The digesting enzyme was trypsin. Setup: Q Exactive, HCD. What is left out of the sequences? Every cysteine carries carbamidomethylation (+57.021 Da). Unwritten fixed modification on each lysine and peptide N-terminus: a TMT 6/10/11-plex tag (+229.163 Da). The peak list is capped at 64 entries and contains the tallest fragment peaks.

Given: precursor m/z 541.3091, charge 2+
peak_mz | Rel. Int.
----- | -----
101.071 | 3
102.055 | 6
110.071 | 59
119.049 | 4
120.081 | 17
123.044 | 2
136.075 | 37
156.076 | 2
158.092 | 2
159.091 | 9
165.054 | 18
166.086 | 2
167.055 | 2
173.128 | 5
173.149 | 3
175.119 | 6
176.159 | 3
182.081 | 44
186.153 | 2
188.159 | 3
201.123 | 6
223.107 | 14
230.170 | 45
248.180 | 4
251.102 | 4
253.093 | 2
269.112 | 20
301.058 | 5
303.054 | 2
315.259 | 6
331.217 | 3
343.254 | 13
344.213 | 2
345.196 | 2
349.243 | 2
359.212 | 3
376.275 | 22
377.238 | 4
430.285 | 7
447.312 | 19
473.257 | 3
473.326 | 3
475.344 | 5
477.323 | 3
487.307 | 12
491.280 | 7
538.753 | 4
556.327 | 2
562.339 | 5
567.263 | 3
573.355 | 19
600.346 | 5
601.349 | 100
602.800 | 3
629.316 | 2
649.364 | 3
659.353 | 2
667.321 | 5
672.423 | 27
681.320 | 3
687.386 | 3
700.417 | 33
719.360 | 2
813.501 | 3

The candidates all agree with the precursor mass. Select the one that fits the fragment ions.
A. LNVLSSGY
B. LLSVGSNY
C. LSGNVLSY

LSGNVLSY, listed as C.

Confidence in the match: 0.99
Ion assignments:
| m/z | ion |
|---|---|
| 136.08 | immonium Y |
| 173.13 | int(LS-CO) |
| 182.08 | y1 |
| 201.12 | int(LS) |
| 230.17 | intact tag |
| 251.10 | y2-H2O |
| 269.11 | y2 |
| 315.26 | a1 |
| 343.25 | b1 |
| 430.29 | b2 |
| 487.31 | b3 |
| 573.36 | a4 |
| 601.35 | b4 |
| 672.42 | a5 |
| 700.42 | b5 |
| 813.50 | b6 |